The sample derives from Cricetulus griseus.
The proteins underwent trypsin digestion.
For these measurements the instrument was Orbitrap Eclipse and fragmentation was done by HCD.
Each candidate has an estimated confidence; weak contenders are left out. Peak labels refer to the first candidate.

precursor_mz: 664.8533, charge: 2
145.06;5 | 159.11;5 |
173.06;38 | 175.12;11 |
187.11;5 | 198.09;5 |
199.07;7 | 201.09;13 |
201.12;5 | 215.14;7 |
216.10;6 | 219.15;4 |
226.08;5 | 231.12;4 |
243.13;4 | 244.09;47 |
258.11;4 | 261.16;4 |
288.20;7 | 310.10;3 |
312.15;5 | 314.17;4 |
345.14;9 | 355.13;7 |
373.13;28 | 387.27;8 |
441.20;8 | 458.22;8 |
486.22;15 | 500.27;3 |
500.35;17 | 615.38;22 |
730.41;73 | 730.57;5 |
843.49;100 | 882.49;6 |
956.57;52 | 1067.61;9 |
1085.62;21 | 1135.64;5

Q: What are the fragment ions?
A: y1+ +R (175.12); y2+ +I (288.20); y3+ +V (387.27); y4+ +I (500.35); y5+ +D (615.38); y6+ +D (730.41); y7+ +L (843.49); y8+ +L (956.57); y9+ +E (1085.62); b2+ +DG (173.06); b3+ +A (244.09); b4+ +E (373.13); b5+ +L (486.22); y9-H2O+ (1067.61); b3-H2O+ (226.08); b4-H2O+ (355.13); a2+ (145.06); a3+ (216.10); a4+ (345.14); a5+ (458.22); internal-AE (201.09); internal-EL-CO (215.14); internal-EL (243.13); internal-GAE (258.11); internal-AEL (314.17)

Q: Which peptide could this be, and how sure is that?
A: DGAELLDDIVIR (confident)